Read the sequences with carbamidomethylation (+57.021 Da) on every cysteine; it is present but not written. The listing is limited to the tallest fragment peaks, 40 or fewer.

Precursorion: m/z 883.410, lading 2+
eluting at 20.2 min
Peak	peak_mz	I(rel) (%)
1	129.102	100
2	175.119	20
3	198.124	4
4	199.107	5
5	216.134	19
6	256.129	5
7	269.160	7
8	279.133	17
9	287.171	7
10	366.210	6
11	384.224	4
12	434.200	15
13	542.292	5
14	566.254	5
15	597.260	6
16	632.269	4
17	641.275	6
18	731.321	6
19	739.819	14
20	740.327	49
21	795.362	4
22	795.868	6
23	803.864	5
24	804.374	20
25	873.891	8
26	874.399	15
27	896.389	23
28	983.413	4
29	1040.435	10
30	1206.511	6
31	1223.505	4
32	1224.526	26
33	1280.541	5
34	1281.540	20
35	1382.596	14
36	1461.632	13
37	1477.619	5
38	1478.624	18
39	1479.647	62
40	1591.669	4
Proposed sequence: ASKPTGPSGSPW(ox)YGSDR (60%); or ASKPTGPSGSP(ox)WYGSDR (10%)
These differ only in where the modification sits.
Neutral mass: 1764.805 Da
Peak identities, taking the likeliest candidate:
175.12	y1
198.12	int(SK-H2O)
199.11	int(PT)
216.13	int(SK)
256.13	int(PTG)
269.16	b3-H2O
287.17	b3
366.21	b4-H2O
384.22	b4
434.20	y4
542.29	b6
597.26	y5
632.27	y12-H2O²⁺
641.28	y12²⁺
731.32	y14-H2O²⁺
740.33	y14²⁺
795.36	y15-H2O²⁺
795.87	y15-NH3²⁺
804.37	y15²⁺
874.40	precursor-H2O²⁺
896.39	y7
983.41	y8
1040.44	y9
1206.51	y11-H2O
1224.53	y11
1281.54	y12
1382.60	y13
1461.63	y14-H2O
1479.65	y14

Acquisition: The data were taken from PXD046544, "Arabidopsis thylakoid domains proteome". The biological material was derived from Arabidopsis thaliana. Sample conditions: strain: Col-0; genotype: wild type; material: thylakoid grana fraction. enzyme=trypsin. The mass spectrometer used was Q Exactive, with HCD as the fragmentation method.